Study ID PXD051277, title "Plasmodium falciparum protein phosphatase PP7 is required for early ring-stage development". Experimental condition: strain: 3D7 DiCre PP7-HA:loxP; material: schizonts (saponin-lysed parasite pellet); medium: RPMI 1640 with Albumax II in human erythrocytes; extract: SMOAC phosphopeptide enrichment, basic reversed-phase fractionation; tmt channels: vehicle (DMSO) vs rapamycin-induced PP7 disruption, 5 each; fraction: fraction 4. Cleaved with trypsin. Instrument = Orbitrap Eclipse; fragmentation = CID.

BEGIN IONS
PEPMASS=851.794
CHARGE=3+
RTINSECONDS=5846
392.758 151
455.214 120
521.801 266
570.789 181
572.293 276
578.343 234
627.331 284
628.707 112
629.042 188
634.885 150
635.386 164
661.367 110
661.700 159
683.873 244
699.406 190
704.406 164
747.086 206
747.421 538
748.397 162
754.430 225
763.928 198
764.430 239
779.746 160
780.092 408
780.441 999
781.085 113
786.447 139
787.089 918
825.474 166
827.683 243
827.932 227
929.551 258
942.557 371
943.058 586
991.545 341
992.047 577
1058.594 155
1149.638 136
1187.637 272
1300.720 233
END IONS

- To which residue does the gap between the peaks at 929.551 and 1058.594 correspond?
  It works out to 129.043, which fits glutamate (E) (residue mass 129.043).

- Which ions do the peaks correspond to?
  572.293 = y5, 929.551 = y6 +K[TMT6plex], 1058.594 = y7 +E, 1187.637 = y8 +E, 1300.720 = y9 +I, 570.789 = b5²⁺, 627.331 = b6²⁺ +I, 683.873 = b7²⁺ +I, 748.397 = b8²⁺ +E, 991.545 = b10²⁺ +EK[TMT6plex], 827.932 = y12-NH3²⁺, 392.758 = b3-H3PO4²⁺, 521.801 = b5-H3PO4²⁺, 578.343 = b6-H3PO4²⁺, 634.885 = b7-H3PO4²⁺, 699.406 = b8-H3PO4²⁺, 763.928 = b9-H3PO4²⁺, 942.557 = b10-H3PO4²⁺, 455.214 = int. PEEV, 635.386 = b7-H3PO4²⁺ iso1, 764.430 = b9-H3PO4²⁺ iso1, 943.058 = b10-H3PO4²⁺ iso1, 992.047 = b10²⁺ iso1

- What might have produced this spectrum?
  [TMT6plex]-K[TMT6plex]QS[Phospho]EEIIEEK[TMT6plex]PEEVV 99%

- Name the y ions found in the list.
  y5, y6, y7, y8 and y9.

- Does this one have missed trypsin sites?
  Yes: after K1 (1 in all).

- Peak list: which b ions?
  b5, b6, b7, b8 and b10.

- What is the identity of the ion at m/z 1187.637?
  It is y8 at m/z 1187.637: the last 8 residues (EEKPEEVV), charge 1+.